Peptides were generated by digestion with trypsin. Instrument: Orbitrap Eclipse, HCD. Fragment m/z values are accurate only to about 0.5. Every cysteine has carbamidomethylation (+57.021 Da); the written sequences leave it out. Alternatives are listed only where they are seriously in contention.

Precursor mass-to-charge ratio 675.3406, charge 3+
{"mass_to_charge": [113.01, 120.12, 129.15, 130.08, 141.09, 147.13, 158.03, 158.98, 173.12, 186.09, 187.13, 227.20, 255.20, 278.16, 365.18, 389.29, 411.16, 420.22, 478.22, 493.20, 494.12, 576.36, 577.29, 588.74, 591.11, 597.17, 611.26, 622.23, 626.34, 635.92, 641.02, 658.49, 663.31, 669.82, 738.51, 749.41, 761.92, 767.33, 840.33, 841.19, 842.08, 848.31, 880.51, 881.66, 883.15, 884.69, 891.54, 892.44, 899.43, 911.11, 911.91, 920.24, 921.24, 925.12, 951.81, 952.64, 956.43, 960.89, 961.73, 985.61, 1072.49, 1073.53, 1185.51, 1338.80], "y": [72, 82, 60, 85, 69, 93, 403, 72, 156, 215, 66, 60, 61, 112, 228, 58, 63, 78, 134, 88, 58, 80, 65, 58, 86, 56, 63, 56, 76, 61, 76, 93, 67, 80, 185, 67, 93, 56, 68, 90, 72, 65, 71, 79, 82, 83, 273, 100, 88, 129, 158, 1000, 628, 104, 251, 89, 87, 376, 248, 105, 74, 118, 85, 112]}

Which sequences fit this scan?
NAGTNRPQLSSCFLLSMK
Match confidence: secure
Next best: n/a

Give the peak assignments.
120.12 (imm F), 129.15 (y1-H2O), 130.08 (y1-NH3), 147.13 (y1), 158.03 (a2), 186.09 (b2), 278.16 (y2), 365.18 (y3), 420.22 (b8++), 478.22 (y4), 493.20 (y8++), 738.51 (y6), 841.19 (y14++), 880.51 (y7-H2O), 891.54 (y15++), 911.11 (y16-H2O++), 920.24 (y16++), 985.61 (y8), 1072.49 (y9), 1185.51 (y10)

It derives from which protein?
Ribonucleoside-diphosphate reductase large subunit (RRM1, P23921), residues 207 to 224.

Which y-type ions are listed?
y1, y2, y3, y4, y6, y8, y9, y10, y14, y15 and y16.

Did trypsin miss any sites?
No.

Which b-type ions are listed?
b2 and b8.